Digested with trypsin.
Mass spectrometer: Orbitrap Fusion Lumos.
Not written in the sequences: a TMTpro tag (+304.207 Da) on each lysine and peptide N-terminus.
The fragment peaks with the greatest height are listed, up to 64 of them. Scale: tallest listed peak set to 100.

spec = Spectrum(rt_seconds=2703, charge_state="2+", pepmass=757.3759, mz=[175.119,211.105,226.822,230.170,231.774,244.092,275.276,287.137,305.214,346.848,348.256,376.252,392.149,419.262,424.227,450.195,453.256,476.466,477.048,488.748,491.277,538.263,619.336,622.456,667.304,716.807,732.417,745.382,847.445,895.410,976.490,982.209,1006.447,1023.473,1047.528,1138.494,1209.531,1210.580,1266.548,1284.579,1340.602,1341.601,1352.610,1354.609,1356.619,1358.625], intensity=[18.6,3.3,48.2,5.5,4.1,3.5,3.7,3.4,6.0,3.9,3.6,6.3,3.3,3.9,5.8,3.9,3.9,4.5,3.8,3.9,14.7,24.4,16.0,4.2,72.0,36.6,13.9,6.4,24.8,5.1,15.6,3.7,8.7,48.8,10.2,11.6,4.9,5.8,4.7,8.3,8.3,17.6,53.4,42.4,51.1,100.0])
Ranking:
1. ADQIN(+0.98)EAYER - 99%
Modified residues: deamidation on N5 | Molecular formula: C58[13C]7H101N15[15N]2O24 | Error: -0.6 ppm | Bond coverage: 9 of 9 | Measured neutral mass: 1512.737 Da
Identified fragments:
* 175.119 = y1
* 244.092 = int. DQ
* 287.137 = y2-NH3
* 305.214 = tag ion
* 348.256 = a1
* 376.252 = b1
* 450.195 = y3-NH3
* 491.277 = b2
* 538.263 = y4
* 619.336 = b3
* 667.304 = y5
* 732.417 = b4
* 847.445 = b5
* 895.410 = y7
* 976.490 = b6
* 1006.447 = y8-NH3
* 1023.473 = y8
* 1047.528 = b7
* 1138.494 = y9
* 1210.580 = b8